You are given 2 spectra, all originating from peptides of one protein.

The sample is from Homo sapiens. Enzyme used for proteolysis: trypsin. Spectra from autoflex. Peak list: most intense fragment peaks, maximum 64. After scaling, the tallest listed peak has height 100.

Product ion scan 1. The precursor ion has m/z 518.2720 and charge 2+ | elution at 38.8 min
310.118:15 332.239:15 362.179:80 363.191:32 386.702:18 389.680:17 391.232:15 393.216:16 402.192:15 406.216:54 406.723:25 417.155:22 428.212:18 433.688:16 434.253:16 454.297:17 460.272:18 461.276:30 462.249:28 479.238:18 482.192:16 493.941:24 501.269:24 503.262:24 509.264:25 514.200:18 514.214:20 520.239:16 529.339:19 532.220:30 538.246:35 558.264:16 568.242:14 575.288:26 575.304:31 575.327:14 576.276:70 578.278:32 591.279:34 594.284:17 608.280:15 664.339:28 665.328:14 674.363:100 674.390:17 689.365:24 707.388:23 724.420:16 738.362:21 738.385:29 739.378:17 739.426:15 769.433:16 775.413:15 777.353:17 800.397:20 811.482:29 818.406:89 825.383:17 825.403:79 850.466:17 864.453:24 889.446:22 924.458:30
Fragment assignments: 460.272 = y4 | 575.304 = y5 +D | 674.363 = y6 +V | 406.216 = y7++ +H | 362.179 = b3 +[-17.0265]-QIH | 576.276 = b5 +VD | 689.365 = b6 +I | 818.406 = b7 +E | 889.446 = b8 +A | 558.264 = b5-H2O | 800.397 = b7-H2O | 509.264 = prec-H2O++
Best candidate: [-17.0265]-QIHVDIEAK
Est. probability: 99%

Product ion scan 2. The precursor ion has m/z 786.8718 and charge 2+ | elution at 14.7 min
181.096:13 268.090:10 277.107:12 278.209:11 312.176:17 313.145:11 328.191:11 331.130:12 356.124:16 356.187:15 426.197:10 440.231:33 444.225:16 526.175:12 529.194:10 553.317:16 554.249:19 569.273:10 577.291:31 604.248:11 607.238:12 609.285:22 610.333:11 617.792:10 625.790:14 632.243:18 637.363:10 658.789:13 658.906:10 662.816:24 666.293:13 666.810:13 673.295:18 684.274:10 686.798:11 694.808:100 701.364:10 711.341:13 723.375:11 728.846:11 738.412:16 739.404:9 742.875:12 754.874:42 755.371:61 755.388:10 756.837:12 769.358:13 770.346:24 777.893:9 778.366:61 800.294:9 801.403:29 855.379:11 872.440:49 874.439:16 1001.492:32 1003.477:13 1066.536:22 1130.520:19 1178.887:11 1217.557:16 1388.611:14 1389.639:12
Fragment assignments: 312.176 = y2 +HR | 440.231 = y3 +Q | 553.317 = y4 +L | 801.403 = y6 +TM[+15.9949] | 872.440 = y7 +A | 1001.492 = y8 +E | 1130.520 = y9 +E | 1217.557 = y10 +S | 609.285 = y10++ | 666.293 = y11++ +N | 1388.611 = y12 +G | 694.808 = y12++ | 356.187 = b4 | 662.816 = y12-CH4SO++ | 426.197 = b5-NH3 | 554.249 = b6-H2O | 684.274 = b7-NH3 | 855.379 = b9-H2O | 754.874 = prec-CH4SO++ | 778.366 = prec-NH3++ | 755.371 = prec-CH4SO++ isotope
Best candidate: ALGNSEEATM[+15.9949]LQHR
Est. probability: 99%

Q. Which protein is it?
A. Utrophin (UTRN, P46939).